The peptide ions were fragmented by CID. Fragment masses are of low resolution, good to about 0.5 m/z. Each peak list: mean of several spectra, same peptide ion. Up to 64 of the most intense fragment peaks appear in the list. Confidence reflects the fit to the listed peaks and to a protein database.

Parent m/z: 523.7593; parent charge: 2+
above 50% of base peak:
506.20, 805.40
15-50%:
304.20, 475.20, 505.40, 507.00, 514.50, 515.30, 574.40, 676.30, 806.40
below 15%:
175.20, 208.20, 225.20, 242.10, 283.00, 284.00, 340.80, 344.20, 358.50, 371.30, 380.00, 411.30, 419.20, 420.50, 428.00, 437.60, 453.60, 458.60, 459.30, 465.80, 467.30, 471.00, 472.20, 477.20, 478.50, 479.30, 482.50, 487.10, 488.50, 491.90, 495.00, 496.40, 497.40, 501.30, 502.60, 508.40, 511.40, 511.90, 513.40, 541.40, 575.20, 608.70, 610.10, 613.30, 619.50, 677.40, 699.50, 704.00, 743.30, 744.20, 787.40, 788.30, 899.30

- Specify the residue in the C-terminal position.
  Arginine (R)

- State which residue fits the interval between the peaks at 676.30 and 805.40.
  The residue matching the gap of 129.10 is glutamate (E), residue mass 129.04.

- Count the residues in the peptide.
  9 amino acid residues.

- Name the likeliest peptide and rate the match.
  IQEGISDER
How sure: confident, 99%

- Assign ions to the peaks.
  - 175.20: y1
- 225.20: b2-NH3
- 242.10: b2
- 304.20: y2
- 371.30: b3
- 419.20: y3
- 467.30: y8²⁺
- 506.20: y4
- 514.50: p-H2O²⁺
- 541.40: b5
- 676.30: y6
- 677.40: y6 iso1
- 743.30: b7
- 744.20: b7 iso1
- 787.40: y7-H2O
- 805.40: y7
- 806.40: y7 iso1

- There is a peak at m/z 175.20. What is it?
  The m/z 175.20 peak is y1, meaning the last residue (R), charge 1+.

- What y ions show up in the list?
  y1, y2, y3, y4, y6, y7 and y8.